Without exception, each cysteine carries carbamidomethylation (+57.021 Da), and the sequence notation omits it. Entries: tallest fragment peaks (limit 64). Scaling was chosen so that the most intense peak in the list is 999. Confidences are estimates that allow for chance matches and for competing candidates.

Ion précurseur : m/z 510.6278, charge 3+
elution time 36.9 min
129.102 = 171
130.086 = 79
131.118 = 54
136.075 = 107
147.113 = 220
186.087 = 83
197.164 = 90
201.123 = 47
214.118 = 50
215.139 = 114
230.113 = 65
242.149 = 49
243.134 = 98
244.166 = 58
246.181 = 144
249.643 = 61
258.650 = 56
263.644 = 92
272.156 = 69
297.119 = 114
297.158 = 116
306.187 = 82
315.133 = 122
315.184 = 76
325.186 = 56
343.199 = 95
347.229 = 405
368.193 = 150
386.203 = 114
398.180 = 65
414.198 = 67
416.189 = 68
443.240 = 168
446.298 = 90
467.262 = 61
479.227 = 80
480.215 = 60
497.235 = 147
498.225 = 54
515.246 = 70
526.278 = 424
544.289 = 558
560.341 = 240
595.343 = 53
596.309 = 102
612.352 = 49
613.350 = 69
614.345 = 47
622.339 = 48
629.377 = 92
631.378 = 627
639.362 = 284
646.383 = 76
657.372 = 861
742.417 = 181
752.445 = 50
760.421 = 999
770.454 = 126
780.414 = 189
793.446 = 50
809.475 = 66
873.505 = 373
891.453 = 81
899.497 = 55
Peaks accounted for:
y1-H2O	129.102
y1-NH3	130.086
y1	147.113
internal-AN	186.087
internal-VT	201.123
internal-NV	214.118
y4-NH3^2+	215.139
internal-QT	230.113
internal-IE	243.134
y2	246.181
b4-H2O^2+	263.644
b2	315.184
internal-QTL-H2O	325.186
internal-QTL	343.199
y3	347.229
internal-ANVT	386.203
internal-EANV	414.198
b3	443.240
y4	446.298
b4-H2O	526.278
b4	544.289
y5	560.341
a5	629.377
y6	631.378
b5-H2O	639.362
b5	657.372
y7-H2O	742.417
b6-H2O	752.445
y7	760.421
b6	770.454
y8	873.505
b7	899.497
Match: KWQTLIEANVTVK, probability 0.99
PTMs: none; Molecular formula: C70H116N18O20; Precursor error: +0.2 ppm; Share of listed intensity explained: 73%; Cleavages seen: 11 of 12; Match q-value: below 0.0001; Measured neutral mass: 1528.862 Da; Stretches of unproven order: K1-W2

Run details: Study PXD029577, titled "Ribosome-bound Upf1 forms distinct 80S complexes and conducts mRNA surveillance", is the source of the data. Organism: Saccharomyces cerevisiae. Sample details: method: Orbitrap Fusion Lumos, C-terminal FLAG tag dataset. Proteins were digested with trypsin.